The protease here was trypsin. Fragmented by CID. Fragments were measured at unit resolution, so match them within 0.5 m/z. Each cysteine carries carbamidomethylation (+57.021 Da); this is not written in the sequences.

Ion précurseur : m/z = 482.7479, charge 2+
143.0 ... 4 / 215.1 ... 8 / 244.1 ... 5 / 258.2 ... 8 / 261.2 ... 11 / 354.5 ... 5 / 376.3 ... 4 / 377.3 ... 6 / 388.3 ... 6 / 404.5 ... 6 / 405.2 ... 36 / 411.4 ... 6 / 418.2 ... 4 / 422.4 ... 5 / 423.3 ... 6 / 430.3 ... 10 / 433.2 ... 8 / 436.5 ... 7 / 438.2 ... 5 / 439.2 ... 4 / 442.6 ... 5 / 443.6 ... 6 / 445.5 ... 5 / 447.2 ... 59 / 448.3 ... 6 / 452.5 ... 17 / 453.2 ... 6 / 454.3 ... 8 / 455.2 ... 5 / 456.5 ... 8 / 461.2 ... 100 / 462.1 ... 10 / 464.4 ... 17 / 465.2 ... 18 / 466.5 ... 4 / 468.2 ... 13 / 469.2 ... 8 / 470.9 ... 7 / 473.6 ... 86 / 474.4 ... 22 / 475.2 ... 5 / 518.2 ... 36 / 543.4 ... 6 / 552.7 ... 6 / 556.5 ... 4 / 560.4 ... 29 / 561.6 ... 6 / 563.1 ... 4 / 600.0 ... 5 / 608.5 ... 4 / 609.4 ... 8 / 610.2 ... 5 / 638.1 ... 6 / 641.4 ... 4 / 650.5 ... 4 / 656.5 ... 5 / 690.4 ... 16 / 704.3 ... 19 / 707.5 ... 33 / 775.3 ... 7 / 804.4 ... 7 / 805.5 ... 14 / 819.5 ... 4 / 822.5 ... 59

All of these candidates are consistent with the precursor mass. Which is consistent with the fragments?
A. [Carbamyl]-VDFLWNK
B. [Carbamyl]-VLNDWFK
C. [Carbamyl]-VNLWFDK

A

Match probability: 0.90
Peak identities: 244.1 -> y2-NH3, 258.2 -> b2, 261.2 -> y2, 405.2 -> b3, 430.3 -> y3-NH3, 447.2 -> y3, 448.3 -> y3 13C, 473.6 -> precursor-H2O++, 518.2 -> b4, 543.4 -> y4-NH3, 560.4 -> y4, 690.4 -> y5-NH3, 704.3 -> b5, 707.5 -> y5, 804.4 -> y6-H2O, 805.5 -> y6-NH3, 822.5 -> y6